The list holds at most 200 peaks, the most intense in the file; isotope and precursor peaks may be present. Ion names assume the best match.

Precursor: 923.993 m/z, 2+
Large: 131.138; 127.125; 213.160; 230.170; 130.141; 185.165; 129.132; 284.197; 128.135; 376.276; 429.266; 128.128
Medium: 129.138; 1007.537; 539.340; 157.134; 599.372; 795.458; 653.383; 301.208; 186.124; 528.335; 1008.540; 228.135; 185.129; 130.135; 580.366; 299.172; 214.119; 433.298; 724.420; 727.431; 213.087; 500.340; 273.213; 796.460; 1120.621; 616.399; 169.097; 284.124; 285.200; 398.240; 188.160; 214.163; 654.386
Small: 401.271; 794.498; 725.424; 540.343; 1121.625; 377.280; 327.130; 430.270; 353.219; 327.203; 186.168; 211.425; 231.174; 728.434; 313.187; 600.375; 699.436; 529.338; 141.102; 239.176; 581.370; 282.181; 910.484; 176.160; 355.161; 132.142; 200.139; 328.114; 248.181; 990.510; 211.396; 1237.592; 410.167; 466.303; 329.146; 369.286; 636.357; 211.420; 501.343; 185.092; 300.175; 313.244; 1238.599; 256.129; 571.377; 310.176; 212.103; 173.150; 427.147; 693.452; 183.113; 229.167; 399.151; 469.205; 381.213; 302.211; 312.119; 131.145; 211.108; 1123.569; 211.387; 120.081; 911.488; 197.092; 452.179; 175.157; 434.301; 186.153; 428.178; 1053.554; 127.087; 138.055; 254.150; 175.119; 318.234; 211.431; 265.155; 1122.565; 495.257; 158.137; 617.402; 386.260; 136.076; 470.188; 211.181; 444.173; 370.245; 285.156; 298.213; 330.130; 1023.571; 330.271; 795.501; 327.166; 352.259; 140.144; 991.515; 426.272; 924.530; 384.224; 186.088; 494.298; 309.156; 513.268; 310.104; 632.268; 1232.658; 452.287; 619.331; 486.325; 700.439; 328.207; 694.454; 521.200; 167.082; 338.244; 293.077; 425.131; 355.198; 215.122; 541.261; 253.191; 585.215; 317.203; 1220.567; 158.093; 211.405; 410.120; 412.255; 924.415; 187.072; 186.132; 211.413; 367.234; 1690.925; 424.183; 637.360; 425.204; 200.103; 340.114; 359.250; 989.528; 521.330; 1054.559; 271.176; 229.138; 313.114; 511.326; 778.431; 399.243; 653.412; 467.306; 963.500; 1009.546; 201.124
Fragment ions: y1 376.28, y2 539.34, y3 653.38, y4 724.42, y5 795.46, y6 910.48, y7 1007.54, y8 1122.57, y9 1237.59, b2 213.16, b3 284.20, b5 511.33, b11 1123.57, y1-NH3 359.25, y2-H2O 521.33, y3-NH3 636.36, y5-NH3 778.43, y7-H2O 989.53, y7-NH3 990.51, y9-NH3 1220.57, b5-NH3 494.30, a2 185.17, internal-PDA 284.12, internal-IAI 298.21, internal-AIN 299.17, internal-INV 327.20, internal-DDP 328.11, internal-NVD 329.15, internal-VDD 330.13, internal-PDAA 355.16, internal-AINV 398.24, internal-DPDA 399.15, internal-IAIN 412.26, internal-NVDD 444.17, internal-PDAAN 469.21, internal-PDAANY 632.27, imm Y 136.08, cleaved tag 230.17, tag reporter 127.13, tag reporter 128.13, tag reporter 128.14, tag reporter 129.13, tag reporter 129.14, tag reporter 130.14, tag reporter 130.14, tag reporter 131.14, tag reporter 131.15, tag reporter 13C 132.14, b2 13C 214.16, cleaved tag 13C 231.17, b3 13C 285.20, internal-AIN 13C 300.18, internal-INV 13C 328.21, y1 13C 377.28, internal-AINV 13C 399.24, y2 13C 540.34, y3-NH3 13C 637.36, y3 13C 654.39, y4 13C 725.42, y5 13C 796.46, y6 13C 911.49, y7-NH3 13C 991.52, y7 13C 1008.54, y7 13C2 1009.55, y9 13C 1238.60
Sequence: VIAINVDDPDAANYK(tmt)
How sure: 99%
Not ruled out: none
PTMs: a TMT 6/10/11-plex tag on K15 | Calculated monoisotopic mass: 1845.9675 Da | Intensity explained: 63% | Backbone bonds with an ion: 12 of 14 | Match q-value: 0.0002 | Protein match: Inorganic pyrophosphatase (Ppa1, Q9D819) | Measured neutral mass: 1845.971 Da | Residues whose order the peaks leave open: V1-I2, I4-N5

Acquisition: The sample was obtained from Mus musculus. Recorded for this sample: material: liver. Digestion protease: trypsin. Acquisition was done on Q Exactive HF.